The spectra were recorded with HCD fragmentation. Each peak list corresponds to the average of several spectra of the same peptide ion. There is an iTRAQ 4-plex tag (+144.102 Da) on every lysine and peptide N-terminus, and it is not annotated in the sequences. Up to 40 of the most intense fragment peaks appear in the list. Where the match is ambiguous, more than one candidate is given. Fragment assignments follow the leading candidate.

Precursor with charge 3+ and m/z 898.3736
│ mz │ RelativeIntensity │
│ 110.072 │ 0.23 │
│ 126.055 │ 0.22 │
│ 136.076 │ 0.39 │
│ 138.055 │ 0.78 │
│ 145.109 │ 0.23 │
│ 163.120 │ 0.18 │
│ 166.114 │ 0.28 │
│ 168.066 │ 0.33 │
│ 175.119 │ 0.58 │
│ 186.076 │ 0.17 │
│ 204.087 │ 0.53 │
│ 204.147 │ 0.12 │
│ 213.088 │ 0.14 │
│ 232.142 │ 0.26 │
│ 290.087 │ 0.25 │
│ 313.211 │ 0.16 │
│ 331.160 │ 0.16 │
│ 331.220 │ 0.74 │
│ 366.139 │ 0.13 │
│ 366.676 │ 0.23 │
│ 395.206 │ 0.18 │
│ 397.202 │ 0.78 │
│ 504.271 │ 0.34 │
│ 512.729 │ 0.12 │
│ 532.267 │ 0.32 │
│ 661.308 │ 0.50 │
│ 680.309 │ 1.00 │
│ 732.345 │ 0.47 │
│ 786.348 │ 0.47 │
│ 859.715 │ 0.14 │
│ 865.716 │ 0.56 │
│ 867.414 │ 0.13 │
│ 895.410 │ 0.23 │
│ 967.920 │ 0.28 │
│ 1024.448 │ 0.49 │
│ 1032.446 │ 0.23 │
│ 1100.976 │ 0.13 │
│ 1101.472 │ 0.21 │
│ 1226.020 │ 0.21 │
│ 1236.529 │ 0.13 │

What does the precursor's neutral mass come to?
That works out to 2692.099 Da: (m/z − 1.00728) × 3.

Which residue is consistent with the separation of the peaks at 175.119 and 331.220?
A gap of 156.101 fits arginine (R), residue mass 156.101.

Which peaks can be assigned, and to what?
175.119 [y1 +R], 331.220 [y2 +R], 166.114 [y2(2+)], 397.202 [y6(2+)], 232.142 [b1 +S], 395.206 [b2 +Y], 532.267 [b3 +H], 661.308 [b4 +E], 331.160 [b4(2+)], 732.345 [b5 +A], 366.676 [b5(2+)], 895.410 [b6 +Y], 1024.448 [b7 +E], 512.729 [b7(2+)], 1236.529 [b9 +PD], 313.211 [y2-18], 680.309 [y12-98(2+)], 786.348 [y14-98(2+)], 967.920 [y17-98(2+)], 1032.446 [y18-98(2+)], 1100.976 [y19-98(2+)], 204.147 [a1], 504.271 [a3], 867.414 [a6], 865.716 [prec-98(3+)], 213.088 [int. PD], 110.072 [imm(H)], 136.076 [imm(Y)], 145.109 [tag ion], 1101.472 [y19-98(2+) M+1]

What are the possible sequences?
SYHEAYEPDYGGGYS[Phospho]PSYDRR, 90%; alternatively SYHEAYEPDYGGGYSPS[Phospho]YDRR, 5%

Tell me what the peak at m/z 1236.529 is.
That peak, m/z 1236.529, is b9: the first 9 residues (SYHEAYEPD), charge 1+.

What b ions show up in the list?
b1, b2, b3, b4, b5, b6, b7 and b9.